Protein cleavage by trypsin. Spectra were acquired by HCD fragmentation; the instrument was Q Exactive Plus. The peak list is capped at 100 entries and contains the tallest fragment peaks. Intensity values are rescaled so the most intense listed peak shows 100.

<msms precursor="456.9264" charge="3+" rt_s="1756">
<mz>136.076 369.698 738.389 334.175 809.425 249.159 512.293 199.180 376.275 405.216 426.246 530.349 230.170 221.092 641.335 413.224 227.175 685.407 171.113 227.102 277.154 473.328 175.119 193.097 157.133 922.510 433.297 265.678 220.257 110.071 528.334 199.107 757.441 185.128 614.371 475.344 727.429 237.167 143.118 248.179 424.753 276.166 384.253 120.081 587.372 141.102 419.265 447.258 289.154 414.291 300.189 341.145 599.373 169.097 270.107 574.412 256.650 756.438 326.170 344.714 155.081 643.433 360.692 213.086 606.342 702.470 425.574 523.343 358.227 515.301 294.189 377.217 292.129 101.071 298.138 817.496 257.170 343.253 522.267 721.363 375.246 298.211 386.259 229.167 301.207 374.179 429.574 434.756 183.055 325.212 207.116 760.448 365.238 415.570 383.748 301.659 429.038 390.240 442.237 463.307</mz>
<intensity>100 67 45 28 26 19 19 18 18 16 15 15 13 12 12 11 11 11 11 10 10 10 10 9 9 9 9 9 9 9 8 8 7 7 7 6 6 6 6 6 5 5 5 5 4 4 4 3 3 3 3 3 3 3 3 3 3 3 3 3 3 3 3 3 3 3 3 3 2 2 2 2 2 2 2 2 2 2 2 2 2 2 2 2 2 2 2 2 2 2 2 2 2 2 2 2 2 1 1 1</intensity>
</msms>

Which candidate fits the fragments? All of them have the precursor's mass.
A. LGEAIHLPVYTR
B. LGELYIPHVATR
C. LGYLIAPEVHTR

Answer: C
For the b and y ions, the match counts are 3 for A, 3 for B and 15 for C.

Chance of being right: 99%
Peak identities:
- 110.071: imm H
- 136.076: imm Y
- 141.102: internal-AP-CO
- 143.118: a2+
- 157.133: internal-IA-CO
- 169.097: internal-AP
- 171.113: b2+
- 175.119: y1+
- 185.128: internal-IA
- 193.097: internal-GY-CO
- 199.107: internal-PE-CO
- 199.180: internal-LI-CO
- 207.116: y3++
- 221.092: internal-GY
- 227.102: internal-PE
- 227.175: internal-LI
- 249.159: internal-YL-CO
- 256.650: y4++
- 276.166: y2+
- 277.154: internal-YL
- 298.138: internal-APE
- 298.211: internal-LIA
- 326.170: internal-PEV
- 334.175: b3+
- 360.692: y6-H2O++
- 369.698: y6++
- 390.240: internal-YLI
- 405.216: y7++
- 413.224: y3+
- 419.265: a4+
- 447.258: b4+
- 512.293: y4+
- 641.335: y5+
- 721.363: y6-NH3+
- 738.389: y6+
- 809.425: y7+
- 922.510: y8+